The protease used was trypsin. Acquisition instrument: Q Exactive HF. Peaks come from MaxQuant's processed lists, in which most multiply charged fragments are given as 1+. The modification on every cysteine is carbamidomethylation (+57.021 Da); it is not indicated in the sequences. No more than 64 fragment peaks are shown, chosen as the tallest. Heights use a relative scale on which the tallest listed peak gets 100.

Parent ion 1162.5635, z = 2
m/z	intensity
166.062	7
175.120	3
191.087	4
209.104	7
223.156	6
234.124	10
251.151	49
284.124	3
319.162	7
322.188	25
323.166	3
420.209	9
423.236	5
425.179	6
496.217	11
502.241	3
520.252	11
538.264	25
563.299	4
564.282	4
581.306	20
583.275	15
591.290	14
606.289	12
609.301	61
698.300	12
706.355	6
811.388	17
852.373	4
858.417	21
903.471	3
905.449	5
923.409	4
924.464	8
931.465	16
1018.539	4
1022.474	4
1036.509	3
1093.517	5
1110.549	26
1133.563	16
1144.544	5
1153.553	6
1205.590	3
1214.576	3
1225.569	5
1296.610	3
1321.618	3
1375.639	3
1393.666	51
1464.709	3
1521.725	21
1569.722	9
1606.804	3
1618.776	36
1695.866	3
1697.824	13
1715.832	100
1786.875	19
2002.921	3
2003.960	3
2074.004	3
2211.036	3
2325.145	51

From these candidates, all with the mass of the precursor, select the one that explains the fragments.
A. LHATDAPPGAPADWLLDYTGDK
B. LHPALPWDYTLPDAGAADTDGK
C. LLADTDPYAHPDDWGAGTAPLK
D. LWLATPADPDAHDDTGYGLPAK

Candidate A. Counting the matched b and y ions gives 26 for A, 5 for B, 1 for C and 2 for D.

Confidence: 99%
Identified fragments: y3+ (319.162), y4+ (420.209), y5+ (583.275), y6+ (698.300), y7+ (811.388), y8+ (924.464), y9+ (1110.549), y10+ (1225.569), y11+ (1296.610), y12+ (1393.666), y13+ (1464.709), y14+ (1521.725), y15+ (1618.776), y16+ (1715.832), y16++ (858.417), y17+ (1786.875), y19+ (2002.921), y21+ (2211.036), b2+ (251.151), b3+ (322.188), b4+ (423.236), b5+ (538.264), b6+ (609.301), b7+ (706.355), b10+ (931.465), b13+ (1214.576), y9-NH3+ (1093.517), y16-H2O+ (1697.824), b5-H2O+ (520.252), b6-H2O+ (591.290), a2+ (223.156), a6+ (581.306), a10+ (903.471), parent-H2O++ (1153.553), internal-HA (209.104), internal-DAP (284.124), internal-HATD (425.179)